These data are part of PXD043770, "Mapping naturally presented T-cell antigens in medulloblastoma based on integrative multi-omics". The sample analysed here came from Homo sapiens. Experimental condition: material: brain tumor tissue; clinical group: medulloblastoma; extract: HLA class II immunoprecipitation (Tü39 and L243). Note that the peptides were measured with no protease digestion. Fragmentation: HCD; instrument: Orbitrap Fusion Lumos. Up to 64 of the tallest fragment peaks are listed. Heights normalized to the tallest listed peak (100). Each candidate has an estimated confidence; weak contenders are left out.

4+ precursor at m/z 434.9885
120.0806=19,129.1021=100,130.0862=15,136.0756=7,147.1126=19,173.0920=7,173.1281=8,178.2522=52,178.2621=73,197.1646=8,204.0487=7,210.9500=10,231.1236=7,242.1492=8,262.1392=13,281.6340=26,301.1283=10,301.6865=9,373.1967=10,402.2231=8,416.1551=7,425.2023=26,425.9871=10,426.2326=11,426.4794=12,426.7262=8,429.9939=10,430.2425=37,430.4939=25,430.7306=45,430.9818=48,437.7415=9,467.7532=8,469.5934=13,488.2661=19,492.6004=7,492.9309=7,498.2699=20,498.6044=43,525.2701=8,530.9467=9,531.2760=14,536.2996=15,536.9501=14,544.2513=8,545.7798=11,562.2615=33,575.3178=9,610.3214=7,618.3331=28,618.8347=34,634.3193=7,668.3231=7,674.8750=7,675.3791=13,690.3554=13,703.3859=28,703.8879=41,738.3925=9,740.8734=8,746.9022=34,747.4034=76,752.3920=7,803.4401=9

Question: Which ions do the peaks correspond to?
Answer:
147.1126	y1
262.1392	y2
425.2023	y3
562.2615	y4
281.6340	y4^2+
690.3554	y5
803.4401	y6
402.2231	y6^2+
437.7415	y7^2+
488.2661	y8^2+
545.7798	y9^2+
740.8734	y12^2+
536.9501	y13^3+
129.1021	b2^2+
467.7532	b8^2+
492.6004	b12^3+
530.9467	b13^3+
130.0862	y1-NH3
544.2513	y4-H2O
242.1492	b4-NH3^2+
373.1967	b6-NH3^2+
430.7306	precursor-NH3^4+
416.1551	int(HYD)
120.0806	Imm-F
136.0756	Imm-Y
430.9818	precursor-NH3^4+ isotope
492.9309	b12^3+ isotope
531.2760	b13^3+ isotope

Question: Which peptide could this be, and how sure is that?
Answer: KKKDFDTALKHYDK
Confidence in the match: 99%

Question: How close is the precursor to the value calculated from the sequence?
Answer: -0.5 ppm, based on a calculated m/z of 434.9887.

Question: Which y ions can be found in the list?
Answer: y1, y2, y3, y4, y5, y6, y7, y8, y9, y12 and y13.